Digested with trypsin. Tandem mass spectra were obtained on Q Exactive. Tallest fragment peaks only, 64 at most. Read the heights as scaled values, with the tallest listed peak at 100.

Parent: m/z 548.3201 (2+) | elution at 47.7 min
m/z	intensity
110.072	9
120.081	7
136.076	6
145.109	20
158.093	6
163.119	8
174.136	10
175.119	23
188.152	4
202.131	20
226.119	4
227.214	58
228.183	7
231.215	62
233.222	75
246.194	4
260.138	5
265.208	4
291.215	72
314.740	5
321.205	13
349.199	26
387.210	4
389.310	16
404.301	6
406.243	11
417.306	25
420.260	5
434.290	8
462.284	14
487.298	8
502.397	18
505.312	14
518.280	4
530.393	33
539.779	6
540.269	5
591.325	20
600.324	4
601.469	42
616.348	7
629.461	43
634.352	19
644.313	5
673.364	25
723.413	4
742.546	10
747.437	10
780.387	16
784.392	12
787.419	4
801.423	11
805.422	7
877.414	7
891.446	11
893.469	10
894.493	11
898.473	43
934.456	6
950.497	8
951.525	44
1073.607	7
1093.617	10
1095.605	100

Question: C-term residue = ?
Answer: The residue is lysine (K).

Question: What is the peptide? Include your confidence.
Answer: (itraq4)-GFIEVDK(itraq4) (very high)

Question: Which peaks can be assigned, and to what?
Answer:
imm. F 120.081
intact tag 145.109
a1 174.136
b1 202.131
y1 291.215
a2 321.205
b2 349.199
y2 406.243
a3 434.290
b3 462.284
y3-H2O 487.298
y3 505.312
b4 591.325
y4-H2O 616.348
y4 634.352
y5 747.437
b6-H2O 787.419
b6 805.422
Another precursor seems to contribute: (itraq4)-K(itraq4)LVLPQGENVVR, 3+, precursor 547.34. Ions: y1 175.119, b2 530.393, b3 629.461, y6 673.364, b4 742.546, y7 801.423, y8 898.473